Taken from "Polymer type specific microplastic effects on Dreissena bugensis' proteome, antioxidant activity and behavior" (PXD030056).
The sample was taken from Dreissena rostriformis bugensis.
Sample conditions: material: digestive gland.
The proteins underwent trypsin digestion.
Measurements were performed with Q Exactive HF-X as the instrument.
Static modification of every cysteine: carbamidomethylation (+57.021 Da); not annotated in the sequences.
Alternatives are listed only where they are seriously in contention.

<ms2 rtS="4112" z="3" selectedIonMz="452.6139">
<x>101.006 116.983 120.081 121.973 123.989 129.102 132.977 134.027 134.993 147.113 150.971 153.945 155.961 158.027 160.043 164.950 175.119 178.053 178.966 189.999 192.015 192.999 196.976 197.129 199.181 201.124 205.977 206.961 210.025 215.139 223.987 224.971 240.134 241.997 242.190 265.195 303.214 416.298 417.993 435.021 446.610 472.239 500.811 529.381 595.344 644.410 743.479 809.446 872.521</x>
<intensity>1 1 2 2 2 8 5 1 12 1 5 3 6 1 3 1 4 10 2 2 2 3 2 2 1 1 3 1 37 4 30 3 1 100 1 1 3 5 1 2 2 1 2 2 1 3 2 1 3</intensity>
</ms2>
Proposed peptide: ELIKEVDIIKR [0.90]
PTMs: none; Theoretical neutral mass: 1354.8184 Da; Cleavages seen: 8 of 10; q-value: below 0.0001; Source protein: Tektin (DPMN_034403, A0A9D4M8L3); Measured neutral mass: 1354.820 Da; Order not shown by the fragments: E1-I3
Fragment assignments: 175.119 = y1 | 303.214 = y2 | 416.298 = y3 | 529.381 = y4 | 265.195 = y4^2+ | 644.410 = y5 | 743.479 = y6 | 872.521 = y7 | 500.811 = y8^2+ | 595.344 = b5-H2O | 809.446 = b7-H2O | 215.139 = a2 | 446.610 = precursor-H2O^3+